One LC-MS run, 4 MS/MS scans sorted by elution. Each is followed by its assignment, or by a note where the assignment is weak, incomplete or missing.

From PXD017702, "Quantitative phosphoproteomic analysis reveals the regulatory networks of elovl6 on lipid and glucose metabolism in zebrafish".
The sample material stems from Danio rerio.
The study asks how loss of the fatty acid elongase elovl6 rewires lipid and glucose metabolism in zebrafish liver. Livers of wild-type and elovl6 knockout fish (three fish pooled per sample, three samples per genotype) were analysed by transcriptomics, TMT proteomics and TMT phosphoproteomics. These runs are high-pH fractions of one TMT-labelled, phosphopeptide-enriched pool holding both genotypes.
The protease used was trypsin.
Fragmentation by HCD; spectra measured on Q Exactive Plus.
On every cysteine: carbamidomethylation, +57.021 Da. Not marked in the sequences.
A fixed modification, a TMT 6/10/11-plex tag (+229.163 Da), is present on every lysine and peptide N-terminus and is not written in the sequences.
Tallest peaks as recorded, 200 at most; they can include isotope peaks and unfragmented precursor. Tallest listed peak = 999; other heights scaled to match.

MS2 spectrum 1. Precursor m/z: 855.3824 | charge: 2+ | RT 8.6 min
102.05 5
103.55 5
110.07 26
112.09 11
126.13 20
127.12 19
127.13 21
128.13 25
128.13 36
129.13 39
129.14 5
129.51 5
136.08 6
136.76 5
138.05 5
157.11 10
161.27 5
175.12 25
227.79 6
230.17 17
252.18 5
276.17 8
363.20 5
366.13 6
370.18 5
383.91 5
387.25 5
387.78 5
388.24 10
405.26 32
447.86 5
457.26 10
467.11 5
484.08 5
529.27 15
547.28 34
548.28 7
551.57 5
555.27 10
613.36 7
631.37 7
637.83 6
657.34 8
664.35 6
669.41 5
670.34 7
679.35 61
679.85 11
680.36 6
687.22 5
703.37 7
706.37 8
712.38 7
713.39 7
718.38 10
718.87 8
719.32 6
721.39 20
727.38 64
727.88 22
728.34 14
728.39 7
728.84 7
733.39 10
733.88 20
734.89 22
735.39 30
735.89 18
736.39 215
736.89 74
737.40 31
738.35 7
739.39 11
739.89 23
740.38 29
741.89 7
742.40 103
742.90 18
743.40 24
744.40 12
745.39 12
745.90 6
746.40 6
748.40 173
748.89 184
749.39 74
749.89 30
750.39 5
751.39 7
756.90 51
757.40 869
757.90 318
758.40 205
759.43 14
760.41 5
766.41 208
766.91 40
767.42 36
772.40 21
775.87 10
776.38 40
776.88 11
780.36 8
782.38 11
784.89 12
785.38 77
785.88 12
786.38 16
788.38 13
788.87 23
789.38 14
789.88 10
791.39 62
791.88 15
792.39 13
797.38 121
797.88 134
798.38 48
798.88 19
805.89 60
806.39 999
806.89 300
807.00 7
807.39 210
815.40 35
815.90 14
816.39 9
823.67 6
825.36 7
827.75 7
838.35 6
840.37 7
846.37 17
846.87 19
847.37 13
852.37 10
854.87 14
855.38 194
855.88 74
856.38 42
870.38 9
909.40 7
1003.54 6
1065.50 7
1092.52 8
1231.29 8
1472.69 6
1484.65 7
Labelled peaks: 102.05 E immonium | 112.09 R-NH3 immonium | 126.13 tag reporter | 127.12 tag reporter | 127.13 tag reporter | 128.13 tag reporter | 128.13 tag reporter | 129.13 tag reporter | 129.14 tag reporter | 157.11 y1-H2O | 175.12 y1 | 230.17 cleaved tag | 276.17 y2 | 363.20 y3 | 457.26 b3-H3PO4 | 529.27 y5-H2O | 547.28 y5 | 548.28 y5 M+1 | 613.36 b4-H3PO4 | 703.37 y6 | 742.40 b5-H3PO4 | 743.40 b5-H3PO4 M+1 | 772.40 y7-H3PO4 | 806.39 precursor-H3PO4²⁺ | 806.89 precursor-H3PO4²⁺ M+1 | 807.39 precursor-H3PO4²⁺ M+2 | 840.37 b5 | 846.37 precursor-H2O²⁺ | 846.87 precursor-H2O²⁺ M+1 | 847.37 precursor-H2O²⁺ M+2 | 852.37 y7-H2O | 855.38 precursor²⁺ | 855.88 precursor²⁺ M+1 | 856.38 precursor²⁺ M+2 | 870.38 y7 | 909.40 b6-H3PO4 | 1065.50 b7-H3PO4
Likeliest peptide: AS(ph)SRES(ph)RPSSTR
Estimated confidence: long shot, 10%
Other candidates: AS(ph)SRESRPSS(ph)TR (long shot, 10%); ASS(ph)RES(ph)RPSSTR (long shot, 10%); AS(ph)SRESRPS(ph)STR (long shot, 10%)
The site of the modification is ambiguous.
Measured neutral mass: 1708.750 Da

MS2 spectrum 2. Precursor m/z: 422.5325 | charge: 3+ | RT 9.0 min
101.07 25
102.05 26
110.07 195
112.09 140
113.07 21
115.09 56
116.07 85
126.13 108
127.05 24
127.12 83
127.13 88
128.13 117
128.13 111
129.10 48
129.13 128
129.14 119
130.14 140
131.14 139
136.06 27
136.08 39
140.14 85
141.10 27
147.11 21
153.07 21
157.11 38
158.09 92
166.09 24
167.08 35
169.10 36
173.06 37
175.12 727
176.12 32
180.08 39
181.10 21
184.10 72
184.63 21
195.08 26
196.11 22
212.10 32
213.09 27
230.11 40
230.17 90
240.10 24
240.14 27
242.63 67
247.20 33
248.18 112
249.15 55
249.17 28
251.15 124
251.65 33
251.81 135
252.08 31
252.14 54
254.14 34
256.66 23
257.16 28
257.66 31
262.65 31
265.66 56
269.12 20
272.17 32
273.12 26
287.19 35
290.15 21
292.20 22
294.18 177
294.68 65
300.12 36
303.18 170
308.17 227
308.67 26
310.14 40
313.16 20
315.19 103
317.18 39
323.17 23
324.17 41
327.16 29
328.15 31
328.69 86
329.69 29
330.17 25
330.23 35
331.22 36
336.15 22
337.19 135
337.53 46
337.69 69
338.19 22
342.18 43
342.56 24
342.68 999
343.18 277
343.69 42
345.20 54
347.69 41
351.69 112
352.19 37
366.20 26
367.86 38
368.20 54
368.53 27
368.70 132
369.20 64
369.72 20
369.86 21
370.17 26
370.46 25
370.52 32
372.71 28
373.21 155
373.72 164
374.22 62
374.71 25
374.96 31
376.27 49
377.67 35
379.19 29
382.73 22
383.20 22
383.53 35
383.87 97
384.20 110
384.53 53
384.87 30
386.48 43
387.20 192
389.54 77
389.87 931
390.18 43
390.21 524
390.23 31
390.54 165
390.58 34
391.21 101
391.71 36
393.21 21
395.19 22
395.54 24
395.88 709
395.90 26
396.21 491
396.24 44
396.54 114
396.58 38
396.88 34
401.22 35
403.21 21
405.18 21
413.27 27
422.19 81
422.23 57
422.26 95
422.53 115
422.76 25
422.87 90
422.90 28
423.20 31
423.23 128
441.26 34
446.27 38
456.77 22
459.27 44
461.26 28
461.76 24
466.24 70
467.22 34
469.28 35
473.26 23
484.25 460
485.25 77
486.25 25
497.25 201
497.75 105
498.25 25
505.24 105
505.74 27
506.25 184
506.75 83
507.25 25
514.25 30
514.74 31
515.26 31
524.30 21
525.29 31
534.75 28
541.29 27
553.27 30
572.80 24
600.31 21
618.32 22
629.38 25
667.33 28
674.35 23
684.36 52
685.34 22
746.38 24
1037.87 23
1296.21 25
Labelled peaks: 112.09 R-NH3 immonium | 126.13 tag reporter | 127.12 tag reporter | 127.13 tag reporter | 128.13 tag reporter | 128.13 tag reporter | 129.13 tag reporter | 129.14 tag reporter | 130.14 tag reporter | 131.14 tag reporter | 157.11 y1-H2O | 158.09 y1-NH3 | 175.12 y1 | 176.12 y1 M+1 | 213.09 int PD | 230.17 cleaved tag | 242.63 y4²⁺ | 251.15 b2²⁺ | 251.65 b2²⁺ M+1 | 273.12 y2-NH3 | 290.15 y2 | 308.17 b4²⁺ | 308.67 b4²⁺ M+1 | 310.14 int PPD | 342.68 b5-H3PO4²⁺ | 343.18 b5-H3PO4²⁺ M+1 | 343.69 b5-H3PO4²⁺ M+2 | 345.20 b1 | 370.17 y3-NH3 | 387.20 y3 | 389.87 precursor-H3PO4³⁺ | 390.21 precursor-H3PO4³⁺ M+1 | 390.54 precursor-H3PO4³⁺ M+2 | 422.53 precursor³⁺ | 422.87 precursor³⁺ M+1 | 423.20 precursor³⁺ M+2 | 466.24 y4-H2O | 467.22 y4-NH3 | 484.25 y4 | 485.25 y4 M+1 | 486.25 y4 M+2 | 497.25 b8-H3PO4²⁺ | 497.75 b8-H3PO4²⁺ M+1 | 498.25 b8-H3PO4²⁺ M+2 | 541.29 b3-NH3 | 553.27 y5-H3PO4 | 684.36 b5-H3PO4
Likeliest peptide: DRGGS(ph)PPDR
Estimated confidence: near certain, 98%
Other candidates: none close
Error: -0.6 ppm
Explained intensity: 47%
Protein's organism: Danio rerio
Measured neutral mass: 1264.576 Da

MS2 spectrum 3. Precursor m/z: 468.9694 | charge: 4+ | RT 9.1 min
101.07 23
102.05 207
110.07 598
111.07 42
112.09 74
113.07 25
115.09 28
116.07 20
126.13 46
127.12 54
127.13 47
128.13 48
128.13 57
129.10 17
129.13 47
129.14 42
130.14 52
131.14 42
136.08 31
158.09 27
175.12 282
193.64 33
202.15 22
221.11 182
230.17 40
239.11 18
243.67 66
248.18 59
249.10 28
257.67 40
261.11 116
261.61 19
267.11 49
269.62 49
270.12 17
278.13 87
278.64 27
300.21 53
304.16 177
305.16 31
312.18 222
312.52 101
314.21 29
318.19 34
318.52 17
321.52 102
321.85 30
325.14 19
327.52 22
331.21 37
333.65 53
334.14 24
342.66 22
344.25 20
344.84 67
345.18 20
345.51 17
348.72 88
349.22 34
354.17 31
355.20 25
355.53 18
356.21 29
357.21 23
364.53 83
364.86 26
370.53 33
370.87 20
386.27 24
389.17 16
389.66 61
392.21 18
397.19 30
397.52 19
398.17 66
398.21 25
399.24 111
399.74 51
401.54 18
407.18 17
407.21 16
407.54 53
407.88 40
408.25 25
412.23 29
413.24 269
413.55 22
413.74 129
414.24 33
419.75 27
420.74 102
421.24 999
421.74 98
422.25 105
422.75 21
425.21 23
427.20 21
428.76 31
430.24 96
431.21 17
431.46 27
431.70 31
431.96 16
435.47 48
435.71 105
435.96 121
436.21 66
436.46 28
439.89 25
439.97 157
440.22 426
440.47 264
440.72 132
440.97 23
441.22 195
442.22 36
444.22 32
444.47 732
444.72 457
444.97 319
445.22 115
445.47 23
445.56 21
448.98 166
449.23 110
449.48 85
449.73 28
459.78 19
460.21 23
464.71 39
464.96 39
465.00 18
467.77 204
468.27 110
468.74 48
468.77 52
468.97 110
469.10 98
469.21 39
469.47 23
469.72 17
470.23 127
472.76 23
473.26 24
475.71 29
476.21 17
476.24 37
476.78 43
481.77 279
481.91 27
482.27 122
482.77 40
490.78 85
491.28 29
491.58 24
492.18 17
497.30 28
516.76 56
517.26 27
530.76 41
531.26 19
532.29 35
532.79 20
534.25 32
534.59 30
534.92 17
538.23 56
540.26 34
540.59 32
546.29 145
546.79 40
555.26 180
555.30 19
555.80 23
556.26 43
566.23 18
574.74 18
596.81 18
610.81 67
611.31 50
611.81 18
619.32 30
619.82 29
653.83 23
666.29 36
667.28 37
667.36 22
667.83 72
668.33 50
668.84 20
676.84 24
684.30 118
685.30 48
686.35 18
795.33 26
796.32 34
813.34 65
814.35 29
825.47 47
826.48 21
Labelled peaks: 101.07 Q immonium | 102.05 E immonium | 110.07 H immonium | 111.07 H immonium M+1 | 112.09 R-NH3 immonium | 126.13 tag reporter | 127.12 tag reporter | 127.13 tag reporter | 128.13 tag reporter | 128.13 tag reporter | 129.13 tag reporter | 129.14 tag reporter | 130.14 tag reporter | 131.14 tag reporter | 158.09 y1-NH3 | 175.12 y1 | 193.64 b1²⁺ | 221.11 y3²⁺ | 230.17 cleaved tag | 239.11 int EH-CO | 249.10 int EH-H2O | 257.67 b2²⁺ | 267.11 int EH | 269.62 y4-NH3²⁺ | 270.12 y4-NH3²⁺ M+1 | 278.13 y4²⁺ | 278.64 y4²⁺ M+1 | 304.16 y2 | 305.16 y2 M+1 | 314.21 b3²⁺ | 333.65 y5-H2O²⁺ | 334.14 y5-NH3²⁺ | 342.66 y5²⁺ | 348.72 b4-H3PO4²⁺ | 349.22 b4-H3PO4²⁺ M+1 | 354.17 b6³⁺ | 386.27 b1 | 397.19 b7³⁺ | 397.52 b7³⁺ M+1 | 398.17 y6-H2O²⁺ | 407.18 y6²⁺ | 413.24 b5-H3PO4²⁺ | 413.74 b5-H3PO4²⁺ M+1 | 414.24 b5-H3PO4²⁺ M+2 | 444.47 precursor-H3PO4⁴⁺ | 444.72 precursor-H3PO4⁴⁺ M+1 | 444.97 precursor-H3PO4⁴⁺ M+2 | 445.22 precursor-H3PO4⁴⁺ M+3 | 464.71 precursor-NH3⁴⁺ | 464.96 precursor-NH3⁴⁺ M+1 | 468.97 precursor⁴⁺ | 469.21 precursor⁴⁺ M+1 | 469.47 precursor⁴⁺ M+2 | 475.71 y7²⁺ | 476.21 y7²⁺ M+1 | 481.77 b6-H3PO4²⁺ | 482.27 b6-H3PO4²⁺ M+1 | 482.77 b6-H3PO4²⁺ M+2 | 497.30 b2-NH3 | 530.76 b6²⁺ | 531.26 b6²⁺ M+1 | 538.23 y4-NH3 | 546.29 b7-H3PO4²⁺ | 546.79 b7-H3PO4²⁺ M+1 | 555.26 y4 | 556.26 y4 M+1 | 574.74 y9-H3PO4²⁺ | 610.81 b8-H3PO4²⁺ | 611.31 b8-H3PO4²⁺ M+1 | 611.81 b8-H3PO4²⁺ M+2 | 666.29 y5-H2O | 667.28 y5-NH3 | 667.83 b9-H3PO4²⁺ | 668.33 b9-H3PO4²⁺ M+1 | 668.84 b9-H3PO4²⁺ M+2 | 684.30 y5 | 685.30 y5 M+1 | 795.33 y6-H2O | 796.32 y6-NH3 | 813.34 y6 | 814.35 y6 M+1 | 825.47 b5-H3PO4 | 826.48 b5-H3PO4 M+1
Likeliest peptide: RQIS(ph)EHEENHER
Estimated confidence: near certain, 99%
Other candidates: none close
Error: +0.3 ppm
Explained intensity: 49%
Protein's organism: Danio rerio
Measured neutral mass: 1871.848 Da

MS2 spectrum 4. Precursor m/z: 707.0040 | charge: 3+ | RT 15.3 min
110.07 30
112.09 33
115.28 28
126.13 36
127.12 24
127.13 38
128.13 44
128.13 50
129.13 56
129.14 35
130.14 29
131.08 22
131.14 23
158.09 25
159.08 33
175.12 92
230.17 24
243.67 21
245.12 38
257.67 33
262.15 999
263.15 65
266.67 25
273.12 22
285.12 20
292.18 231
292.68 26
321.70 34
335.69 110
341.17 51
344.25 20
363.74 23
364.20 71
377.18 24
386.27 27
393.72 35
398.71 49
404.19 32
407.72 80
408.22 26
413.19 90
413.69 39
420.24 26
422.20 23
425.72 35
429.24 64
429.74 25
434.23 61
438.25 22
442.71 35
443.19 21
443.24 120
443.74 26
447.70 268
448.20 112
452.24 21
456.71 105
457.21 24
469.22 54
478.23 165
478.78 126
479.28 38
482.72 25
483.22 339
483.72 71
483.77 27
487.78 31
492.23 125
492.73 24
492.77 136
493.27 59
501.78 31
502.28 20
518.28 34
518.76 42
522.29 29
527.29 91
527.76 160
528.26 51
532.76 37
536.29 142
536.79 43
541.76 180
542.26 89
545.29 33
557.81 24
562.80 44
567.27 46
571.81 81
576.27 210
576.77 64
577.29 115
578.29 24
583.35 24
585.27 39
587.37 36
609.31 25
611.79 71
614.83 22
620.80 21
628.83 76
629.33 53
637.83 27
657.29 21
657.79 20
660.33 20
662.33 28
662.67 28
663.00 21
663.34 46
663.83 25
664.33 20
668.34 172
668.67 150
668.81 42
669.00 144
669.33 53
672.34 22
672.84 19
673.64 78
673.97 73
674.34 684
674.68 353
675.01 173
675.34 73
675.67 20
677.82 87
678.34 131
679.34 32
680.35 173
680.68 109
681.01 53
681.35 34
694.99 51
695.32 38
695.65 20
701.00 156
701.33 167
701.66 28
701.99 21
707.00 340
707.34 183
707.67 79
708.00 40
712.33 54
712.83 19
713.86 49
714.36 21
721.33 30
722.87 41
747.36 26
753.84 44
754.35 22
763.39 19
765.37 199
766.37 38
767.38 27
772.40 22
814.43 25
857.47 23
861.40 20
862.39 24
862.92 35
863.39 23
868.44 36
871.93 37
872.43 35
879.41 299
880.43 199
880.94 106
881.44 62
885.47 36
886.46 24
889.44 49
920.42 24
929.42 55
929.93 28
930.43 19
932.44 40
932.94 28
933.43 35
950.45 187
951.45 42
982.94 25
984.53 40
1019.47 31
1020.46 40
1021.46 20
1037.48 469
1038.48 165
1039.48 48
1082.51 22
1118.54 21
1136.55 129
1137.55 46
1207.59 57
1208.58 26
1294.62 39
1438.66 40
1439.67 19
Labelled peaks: 112.09 R-NH3 immonium | 126.13 tag reporter | 127.12 tag reporter | 127.13 tag reporter | 128.13 tag reporter | 128.13 tag reporter | 129.13 tag reporter | 129.14 tag reporter | 130.14 tag reporter | 131.08 int SA-CO | 131.14 tag reporter | 158.09 y1-NH3 | 159.08 int SA | 175.12 y1 | 230.17 cleaved tag | 245.12 y2-NH3 | 257.67 b2²⁺ | 262.15 y2 | 263.15 y2 M+1 | 273.12 int SAN | 292.18 b3-H3PO4²⁺ | 292.68 b3-H3PO4²⁺ M+1 | 335.69 b4-H3PO4²⁺ | 341.17 b3²⁺ | 364.20 b5-H3PO4²⁺ | 377.18 y3 | 386.27 b1 | 404.19 b5-H2O²⁺ | 407.72 b6-H3PO4²⁺ | 408.22 b6-H3PO4²⁺ M+1 | 413.19 b5²⁺ | 413.69 b5²⁺ M+1 | 443.24 b7-H3PO4²⁺ | 443.74 b7-H3PO4²⁺ M+1 | 447.70 b6-H2O²⁺ | 448.20 b6-H2O²⁺ M+1 | 456.71 b6²⁺ | 457.21 b6²⁺ M+1 | 478.23 y4 | 483.22 b7-H2O²⁺ | 483.72 b7-H2O²⁺ M+1 | 492.23 b7²⁺ | 492.73 b7²⁺ M+1 | 492.77 b8-H3PO4²⁺ | 493.27 b8-H3PO4²⁺ M+1 | 532.76 b8-H2O²⁺ | 536.29 b9-H3PO4²⁺ | 536.79 b9-H3PO4²⁺ M+1 | 541.76 b8²⁺ | 542.26 b8²⁺ M+1 | 571.81 b10-H3PO4²⁺ | 576.27 b9-H2O²⁺ | 576.77 b9-H2O²⁺ M+1 | 577.29 y5 | 578.29 y5 M+1 | 583.35 b3-H3PO4 | 585.27 b9²⁺ | 611.79 b10-H2O²⁺ | 620.80 b10²⁺ | 628.83 b11-H3PO4²⁺ | 629.33 b11-H3PO4²⁺ M+1 | 660.33 y6-H2O | 668.81 b11-H2O²⁺ | 672.34 b12-H3PO4²⁺ | 672.84 b12-H3PO4²⁺ M+1 | 674.34 precursor-H3PO4³⁺ | 674.68 precursor-H3PO4³⁺ M+1 | 675.01 precursor-H3PO4³⁺ M+2 | 675.34 precursor-H3PO4³⁺ M+3 | 677.82 b11²⁺ | 678.34 y6 | 679.34 y6 M+1 | 701.00 precursor-H2O³⁺ | 701.33 precursor-H2O³⁺ M+1 | 701.66 precursor-H2O³⁺ M+2 | 701.99 precursor-H2O³⁺ M+3 | 707.00 precursor³⁺ | 707.34 precursor³⁺ M+1 | 707.67 precursor³⁺ M+2 | 708.00 precursor³⁺ M+3 | 712.33 b12-H2O²⁺ | 712.83 b12-H2O²⁺ M+1 | 721.33 b12²⁺ | 722.87 b13-H3PO4²⁺ | 747.36 y7-H2O | 765.37 y7 | 766.37 y7 M+1 | 767.38 y7 M+2 | 772.40 b14-H3PO4²⁺ | 814.43 b6-H3PO4 | 861.40 y8-H2O | 862.39 y8-NH3 | 879.41 y8 | 880.43 b16-H3PO4²⁺ | 880.94 b16-H3PO4²⁺ M+1 | 881.44 b16-H3PO4²⁺ M+2 | 885.47 b7-H3PO4 | 920.42 b16-H2O²⁺ | 929.42 b16²⁺ | 929.93 b16²⁺ M+1 | 930.43 b16²⁺ M+2 | 932.44 y9-H2O | 933.43 y9-NH3 | 950.45 y9 | 951.45 y9 M+1 | 984.53 b8-H3PO4 | 1019.47 y10-H2O | 1020.46 y10-NH3 | 1021.46 y10-NH3 M+1 | 1037.48 y10 | 1038.48 y10 M+1 | 1039.48 y10 M+2 | 1082.51 b8 | 1118.54 y11-H2O | 1136.55 y11 | 1137.55 y11 M+1 | 1207.59 y12 | 1208.58 y12 M+1 | 1294.62 y13 | 1438.66 y15 | 1439.67 y15 M+1
Likeliest peptide: RQS(ph)SGSAVSANSTVTDSR
Estimated confidence: near certain, 99%
Other candidates: none close
Error: -0.2 ppm
Explained intensity: 76%
Protein's organism: Danio rerio
Measured neutral mass: 2117.990 Da